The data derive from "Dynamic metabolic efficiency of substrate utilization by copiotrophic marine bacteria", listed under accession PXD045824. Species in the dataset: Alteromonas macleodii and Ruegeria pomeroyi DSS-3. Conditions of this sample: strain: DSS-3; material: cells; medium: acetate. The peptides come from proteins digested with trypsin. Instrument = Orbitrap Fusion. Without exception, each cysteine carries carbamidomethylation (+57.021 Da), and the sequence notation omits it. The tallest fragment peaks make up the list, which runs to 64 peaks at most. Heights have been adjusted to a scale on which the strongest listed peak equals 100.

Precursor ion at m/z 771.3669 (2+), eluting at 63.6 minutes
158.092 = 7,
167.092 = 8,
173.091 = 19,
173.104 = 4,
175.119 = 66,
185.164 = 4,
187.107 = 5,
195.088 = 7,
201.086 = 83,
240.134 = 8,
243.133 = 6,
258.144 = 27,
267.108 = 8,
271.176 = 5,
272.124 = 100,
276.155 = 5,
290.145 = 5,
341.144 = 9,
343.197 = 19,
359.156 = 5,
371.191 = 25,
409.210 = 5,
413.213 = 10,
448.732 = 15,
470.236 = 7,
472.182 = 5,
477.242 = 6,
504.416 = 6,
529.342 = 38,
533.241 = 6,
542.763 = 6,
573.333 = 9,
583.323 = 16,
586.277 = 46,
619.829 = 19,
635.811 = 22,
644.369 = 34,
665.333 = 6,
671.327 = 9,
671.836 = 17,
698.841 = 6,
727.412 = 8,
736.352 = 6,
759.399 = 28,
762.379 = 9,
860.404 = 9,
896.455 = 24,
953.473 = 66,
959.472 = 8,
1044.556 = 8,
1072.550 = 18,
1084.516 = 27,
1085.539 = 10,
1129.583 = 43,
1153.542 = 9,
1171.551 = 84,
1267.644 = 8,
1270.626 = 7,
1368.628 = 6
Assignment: AEAVSMGHDAALVDR
Estimated confidence: fairly confident, 90%
Mass error: -7.2 ppm
Bonds covered: 11 of 14
Order not shown by the fragments: A1-E2, A11-V13
Peak labels:
- 272.124: b3
- 1171.551: y11
- 201.086: b2
- 953.473: y9
- 175.119: y1
- 586.277: y11++
- 644.369: y6
- 759.399: y7
- 258.144: internal AVS
- 1084.516: y10
- 371.191: b4
- 896.455: y8
- 635.811: y12++
- 343.197: a4
- 173.091: a2
- 448.732: y8++
- 671.327: y13++
- 573.333: y5
- 167.092: internal GH-CO
- 240.134: internal AVS-H2O
- 1270.626: y12
- 195.088: internal GH
- 158.092: y1-NH3
- 477.242: y9++
- 542.763: y10++
- 290.145: y2
- 187.107: internal VS
Probable co-eluting peptide: FNDRPVMVIGHEK, 2+, precursor 771.39. Ions: y2 276.155, y3 413.213, y4 470.236, b4 533.241, b7 860.404, b8 959.472, b9 1072.550, b10 1129.583